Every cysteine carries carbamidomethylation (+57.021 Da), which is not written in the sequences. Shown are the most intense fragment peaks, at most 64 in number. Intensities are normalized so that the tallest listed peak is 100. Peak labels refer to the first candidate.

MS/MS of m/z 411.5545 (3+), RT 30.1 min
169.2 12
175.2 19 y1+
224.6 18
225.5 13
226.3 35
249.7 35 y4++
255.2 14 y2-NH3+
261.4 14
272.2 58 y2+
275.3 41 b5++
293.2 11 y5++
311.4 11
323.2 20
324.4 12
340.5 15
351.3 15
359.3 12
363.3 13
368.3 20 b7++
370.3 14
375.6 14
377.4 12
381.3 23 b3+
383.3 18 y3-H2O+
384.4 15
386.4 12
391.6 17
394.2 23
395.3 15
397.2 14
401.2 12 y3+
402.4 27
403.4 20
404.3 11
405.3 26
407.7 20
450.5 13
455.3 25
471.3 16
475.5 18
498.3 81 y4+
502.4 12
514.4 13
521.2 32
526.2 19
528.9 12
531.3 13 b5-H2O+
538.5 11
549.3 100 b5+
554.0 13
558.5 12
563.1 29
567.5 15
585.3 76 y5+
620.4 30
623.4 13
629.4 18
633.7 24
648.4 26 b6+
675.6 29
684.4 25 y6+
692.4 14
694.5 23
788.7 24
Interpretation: RHSPAVSPEPR
Reliability: firm
Close rivals: none found
Intensity explained: 40%; Source protein: Chromosome alignment-maintaining phosphoprotein 1 (CHAMP1, A0A6J0STF8); Neutral mass: 1231.642 Da; Order not fixed by the main ion series: R1-S3, P4-A5

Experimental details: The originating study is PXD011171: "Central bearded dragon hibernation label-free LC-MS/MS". The sample originates from Pogona vitticeps. Protein digestion was performed with trypsin. Note that the instrument was Orbitrap Fusion Lumos. Low-resolution MS/MS; allow 0.5 m/z on fragment masses.